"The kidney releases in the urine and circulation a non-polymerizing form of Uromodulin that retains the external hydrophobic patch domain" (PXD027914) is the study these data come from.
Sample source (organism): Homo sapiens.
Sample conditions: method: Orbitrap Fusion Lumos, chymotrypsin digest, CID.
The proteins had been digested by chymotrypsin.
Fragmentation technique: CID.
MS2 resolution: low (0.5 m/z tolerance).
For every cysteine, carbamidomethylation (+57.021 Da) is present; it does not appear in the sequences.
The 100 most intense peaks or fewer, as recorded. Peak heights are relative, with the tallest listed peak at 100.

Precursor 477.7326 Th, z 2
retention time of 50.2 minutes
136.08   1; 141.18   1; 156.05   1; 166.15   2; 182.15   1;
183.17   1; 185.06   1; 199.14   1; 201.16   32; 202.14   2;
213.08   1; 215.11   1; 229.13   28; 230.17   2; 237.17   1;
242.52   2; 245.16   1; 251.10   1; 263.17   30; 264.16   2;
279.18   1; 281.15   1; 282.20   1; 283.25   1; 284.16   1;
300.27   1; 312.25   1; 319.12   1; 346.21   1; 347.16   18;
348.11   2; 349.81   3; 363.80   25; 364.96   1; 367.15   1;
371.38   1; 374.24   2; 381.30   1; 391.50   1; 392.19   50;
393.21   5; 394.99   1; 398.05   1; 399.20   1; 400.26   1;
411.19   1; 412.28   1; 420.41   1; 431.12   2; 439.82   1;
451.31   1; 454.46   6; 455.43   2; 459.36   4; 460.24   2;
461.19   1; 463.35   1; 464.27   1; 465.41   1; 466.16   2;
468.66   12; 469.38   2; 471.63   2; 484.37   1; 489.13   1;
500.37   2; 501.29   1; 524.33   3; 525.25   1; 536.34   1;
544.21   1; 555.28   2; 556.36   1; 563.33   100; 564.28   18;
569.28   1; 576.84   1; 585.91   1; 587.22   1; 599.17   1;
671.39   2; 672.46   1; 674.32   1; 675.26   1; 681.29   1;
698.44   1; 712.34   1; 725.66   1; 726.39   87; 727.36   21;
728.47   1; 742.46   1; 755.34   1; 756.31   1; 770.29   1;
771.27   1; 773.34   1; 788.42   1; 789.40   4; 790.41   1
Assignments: 563.33 (y5), 726.39 (y6), 392.19 (b3), 201.16 (a2), 229.13 (b2), 363.80 (y6²⁺), 727.36 (y6+i), 564.28 (y5+i), 468.66 (precursor-H2O²⁺), 393.21 (b3+i), 789.40 (b7), 466.16 (y4), 166.15 (y1), 790.41 (b7+i)
Top hit: DIYPGKDF - almost certain, 99%
Modified residues: none
Elemental formula: C45H63N9O14
Calculated mass: 953.4494 Da
Error: +1.3 ppm
Share of listed intensity explained: 73%
Bonds covered: 4 of 7
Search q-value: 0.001
Protein: Kininogen-1 (KNG1, P01042)
Organism: Homo sapiens
Observed mass: 953.451 Da
Termini: one end was not made by the enzyme
Residues the ladder does not order: D1-I2, G5-D7